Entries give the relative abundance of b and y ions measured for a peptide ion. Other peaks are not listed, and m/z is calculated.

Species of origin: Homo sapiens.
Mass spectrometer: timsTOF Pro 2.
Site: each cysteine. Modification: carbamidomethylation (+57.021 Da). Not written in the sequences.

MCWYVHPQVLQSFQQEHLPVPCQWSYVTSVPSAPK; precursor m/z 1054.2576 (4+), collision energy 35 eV
402.235 / 48.1 <y(4)>, 478.158 / 40.2 <b(3)>, 499.287 / 52.8 <y(5)>
598.356 / 42.5 <y(6)>, 601.268 / 49.5 <b(9)++>, 661.343 / 44.8 <y(12)++>
685.388 / 33.2 <y(7)>, 786.436 / 100.0 <y(8)>, 805.388 / 36.0 <y(14)++>
853.914 / 49.5 <y(15)++>, 885.504 / 30.8 <y(9)>, 1048.567 / 42.1 <y(10)>
1135.599 / 9.3 <y(11)>, 1156.541 / 51.9 <b(18)++>, 1201.528 / 20.6 <b(9)>
1254.601 / 35.1 <b(20)++>, 1321.679 / 23.4 <y(12)>, 1449.737 / 24.3 <y(13)>

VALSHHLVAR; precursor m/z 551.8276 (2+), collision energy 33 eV
284.197 / 30.2 <b(3)>, 345.224 / 59.1 <y(3)>, 371.229 / 22.3 <b(4)>
458.309 / 48.1 <y(4)>, 508.288 / 62.6 <b(5)>, 595.367 / 100.0 <y(5)>
645.347 / 32.4 <b(6)>, 732.426 / 25.5 <y(6)>, 758.431 / 89.0 <b(7)>
819.458 / 72.9 <y(7)>, 932.542 / 21.1 <y(8)>, 1003.580 / 20.1 <y(9)>

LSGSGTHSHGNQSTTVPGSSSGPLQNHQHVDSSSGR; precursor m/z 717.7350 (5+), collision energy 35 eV
319.172 / 100.0 <y(3)>, 493.237 / 32.6 <y(5)>, 518.234 / 60.6 <b(11)++>
608.263 / 70.5 <y(6)>, 707.332 / 50.8 <y(7)>, 727.337 / 88.6 <b(8)>
896.920 / 65.9 <y(17)++>, 940.436 / 89.4 <y(18)++>, 1067.007 / 50.0 <y(21)++>

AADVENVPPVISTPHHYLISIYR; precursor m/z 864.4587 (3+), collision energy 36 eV
258.108 / 60.9 <b(3)>, 486.219 / 35.9 <b(5)>, 600.262 / 39.0 <b(6)>
699.331 / 56.6 <b(7)>, 700.378 / 33.5 <y(11)++>, 764.466 / 21.5 <y(6)>
800.436 / 48.6 <y(13)++>, 947.023 / 100.0 <y(16)++>, 992.505 / 29.5 <b(10)>
996.557 / 33.1 <y(17)++>, 1053.578 / 57.8 <y(18)++>, 1105.589 / 13.1 <b(11)>
1118.100 / 17.5 <y(19)++>, 1298.700 / 23.5 <y(10)>

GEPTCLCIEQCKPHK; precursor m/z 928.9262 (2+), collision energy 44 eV
284.172 / 84.0 <y(2)>, 381.224 / 100.0 <y(3)>, 545.202 / 82.4 <b(5)>
658.286 / 58.0 <b(6)>, 669.350 / 68.7 <y(5)>, 818.317 / 48.1 <b(7)>
926.451 / 78.6 <y(7)>, 931.401 / 55.0 <b(8)>, 1039.535 / 52.7 <y(8)>
1060.444 / 66.4 <b(9)>, 1199.566 / 49.6 <y(9)>

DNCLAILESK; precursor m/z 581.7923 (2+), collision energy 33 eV
363.187 / 87.3 <y(3)>, 476.271 / 42.8 <y(4)>, 503.192 / 45.2 <b(4)>
574.229 / 62.7 <b(5)>, 589.356 / 99.2 <y(5)>, 660.393 / 92.0 <y(6)>
773.477 / 100.0 <y(7)>

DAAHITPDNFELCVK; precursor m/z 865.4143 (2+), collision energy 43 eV
246.181 / 63.1 <y(2)>, 395.167 / 100.0 <b(4)>, 406.212 / 34.3 <y(3)>
508.251 / 51.3 <b(5)>, 519.296 / 33.5 <y(4)>, 609.299 / 61.9 <b(6)>
648.339 / 41.9 <y(5)>, 706.352 / 22.9 <b(7)>, 821.379 / 18.6 <b(8)>
935.422 / 47.0 <b(9)>, 1024.477 / 57.6 <y(8)>, 1121.530 / 67.8 <y(9)>
1211.533 / 14.8 <b(11)>, 1222.577 / 67.4 <y(10)>, 1324.617 / 24.6 <b(12)>
1335.661 / 40.7 <y(11)>, 1472.720 / 15.3 <y(12)>

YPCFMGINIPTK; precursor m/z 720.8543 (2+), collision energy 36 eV
345.213 / 91.6 <y(3)>, 421.154 / 100.0 <b(3)>, 458.297 / 62.0 <y(4)>
568.222 / 40.1 <b(4)>, 699.263 / 48.6 <b(5)>, 742.446 / 47.2 <y(7)>
873.486 / 81.0 <y(8)>, 983.411 / 54.2 <b(8)>, 1020.555 / 64.8 <y(9)>
1096.495 / 84.5 <b(9)>, 1180.585 / 66.2 <y(10)>

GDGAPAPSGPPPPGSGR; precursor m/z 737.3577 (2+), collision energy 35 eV
376.194 / 34.5 <y(4)>, 398.167 / 56.1 <b(5)>, 469.204 / 83.6 <b(6)>
566.257 / 55.2 <b(7)>, 570.299 / 51.7 <y(6)>, 653.289 / 87.1 <b(8)>
667.352 / 100.0 <y(7)>, 710.310 / 64.6 <b(9)>, 764.405 / 50.0 <y(8)>
821.426 / 61.2 <y(9)>, 908.458 / 77.6 <y(10)>, 1005.511 / 79.3 <y(11)>
1076.548 / 50.0 <y(12)>, 1173.601 / 53.5 <y(13)>

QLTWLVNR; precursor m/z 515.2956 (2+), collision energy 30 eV
388.230 / 77.5 <y(3)>, 501.314 / 100.0 <y(4)>, 687.394 / 46.9 <y(5)>
788.441 / 79.3 <y(6)>, 901.525 / 16.2 <y(7)>

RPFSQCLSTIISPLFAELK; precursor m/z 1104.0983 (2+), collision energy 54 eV
260.197 / 71.2 <y(2)>, 389.239 / 81.8 <y(3)>, 460.277 / 42.9 <y(4)>
607.345 / 20.6 <y(5)>, 616.320 / 54.7 <b(5)>, 720.429 / 35.9 <y(6)>
776.351 / 26.5 <b(6)>, 817.482 / 75.3 <y(7)>, 889.435 / 61.2 <b(7)>
904.514 / 100.0 <y(8)>, 976.467 / 60.0 <b(8)>, 1017.598 / 52.3 <y(9)>
1077.515 / 40.6 <b(9)>, 1130.682 / 7.1 <y(10)>, 1190.599 / 28.2 <b(10)>
1231.730 / 44.1 <y(11)>, 1303.683 / 64.7 <b(11)>, 1390.715 / 30.6 <b(12)>

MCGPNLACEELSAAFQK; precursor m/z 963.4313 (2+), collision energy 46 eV
422.240 / 77.5 <y(3)>, 651.346 / 15.8 <y(6)>, 673.280 / 63.3 <b(6)>
764.430 / 100.0 <y(7)>, 893.473 / 48.3 <y(8)>, 1022.515 / 87.5 <y(9)>
1366.667 / 16.7 <y(12)>

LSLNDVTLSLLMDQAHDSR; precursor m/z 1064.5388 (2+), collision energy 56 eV
377.178 / 81.2 <y(3)>, 543.277 / 100.0 <b(5)>, 642.346 / 44.1 <b(6)>
713.333 / 43.5 <y(6)>, 959.400 / 42.9 <y(8)>, 1072.484 / 11.8 <y(9)>
1185.568 / 44.7 <y(10)>, 1272.600 / 58.8 <y(11)>